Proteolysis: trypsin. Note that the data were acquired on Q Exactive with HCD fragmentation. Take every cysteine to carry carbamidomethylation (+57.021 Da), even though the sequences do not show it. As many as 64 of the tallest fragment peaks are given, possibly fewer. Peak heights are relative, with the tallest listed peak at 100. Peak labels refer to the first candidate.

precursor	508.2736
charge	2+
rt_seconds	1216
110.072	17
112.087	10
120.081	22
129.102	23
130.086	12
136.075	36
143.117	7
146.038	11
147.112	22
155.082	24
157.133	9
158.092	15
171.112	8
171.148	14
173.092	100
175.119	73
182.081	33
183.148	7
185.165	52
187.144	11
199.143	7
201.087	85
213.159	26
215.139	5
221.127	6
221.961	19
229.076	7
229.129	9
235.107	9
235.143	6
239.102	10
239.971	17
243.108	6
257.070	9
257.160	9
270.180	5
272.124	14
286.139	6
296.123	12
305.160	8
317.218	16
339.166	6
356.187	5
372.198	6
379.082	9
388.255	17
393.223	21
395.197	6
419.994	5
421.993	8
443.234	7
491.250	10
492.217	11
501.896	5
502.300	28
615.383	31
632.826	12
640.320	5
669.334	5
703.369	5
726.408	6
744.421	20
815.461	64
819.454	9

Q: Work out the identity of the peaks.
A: y1 +K = 147.112, y3 +GL = 317.218, y4 +A = 388.255, y5 +N = 502.300, y6 +I = 615.383, y7 +E = 744.421, y8 +A = 815.461, b2 +AE = 201.087, b3 +A = 272.124, y1-H2O = 129.102, y1-NH3 = 130.086, y7-H2O = 726.408, a2 = 173.092, internal NAG = 243.108

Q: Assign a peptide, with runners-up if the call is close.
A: AEAEINAGLK (prob. 0.99)